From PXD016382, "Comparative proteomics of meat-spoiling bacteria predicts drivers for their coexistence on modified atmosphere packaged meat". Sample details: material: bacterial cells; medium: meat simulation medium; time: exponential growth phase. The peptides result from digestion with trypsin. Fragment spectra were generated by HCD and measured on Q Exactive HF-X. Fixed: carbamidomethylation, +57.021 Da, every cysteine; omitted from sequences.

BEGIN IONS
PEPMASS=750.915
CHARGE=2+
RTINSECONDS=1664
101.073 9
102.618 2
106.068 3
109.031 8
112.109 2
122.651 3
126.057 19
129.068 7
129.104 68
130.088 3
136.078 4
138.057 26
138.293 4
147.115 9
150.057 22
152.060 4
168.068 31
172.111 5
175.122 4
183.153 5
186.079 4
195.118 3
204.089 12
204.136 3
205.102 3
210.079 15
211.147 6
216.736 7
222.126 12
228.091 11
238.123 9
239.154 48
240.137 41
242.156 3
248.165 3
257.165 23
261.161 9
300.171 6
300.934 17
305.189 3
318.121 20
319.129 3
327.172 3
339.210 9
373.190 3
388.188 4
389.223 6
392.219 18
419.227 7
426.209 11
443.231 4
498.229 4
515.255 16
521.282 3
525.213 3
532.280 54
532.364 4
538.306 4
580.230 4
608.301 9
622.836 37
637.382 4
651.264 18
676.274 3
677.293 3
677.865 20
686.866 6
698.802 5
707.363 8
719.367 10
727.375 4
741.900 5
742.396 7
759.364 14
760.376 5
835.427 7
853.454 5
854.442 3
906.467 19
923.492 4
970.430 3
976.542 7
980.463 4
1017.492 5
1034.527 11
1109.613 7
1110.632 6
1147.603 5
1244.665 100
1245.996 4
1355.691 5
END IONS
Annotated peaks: 1244.665 is y12, 129.104 is y1-H2O, 239.154 is b2-H2O, 240.137 is b2-NH3, 622.836 is y12++, 257.165 is b2, 677.865 is b13++, 906.467 is y9, 392.219 is y4, 1034.527 is y10, 339.210 is internal QPL, 101.073 is Imm-Q, 608.301 is y6, 147.115 is y1, 707.363 is y7, 742.396 is precursor-NH3++, 835.427 is y8, 1109.613 is b10, 389.223 is b7-NH3++, 686.866 is y13++, 741.900 is precursor-H2O++, 1017.492 is y10-NH3, 1355.691 is y13-NH3, 1147.603 is y11, 538.306 is internal PLQAQ, 130.088 is y1-NH3, 248.165 is y2, 305.189 is y3
Assignment: KQPLQAQVTDSGTK, 99%
Formula: C63H109N19O23 | Share of listed intensity explained: 49% | Bonds covered: 12 of 13 | Species: Carnobacterium divergens | Observed mass: 1499.815 Da | Order not shown by the fragments: T9-D10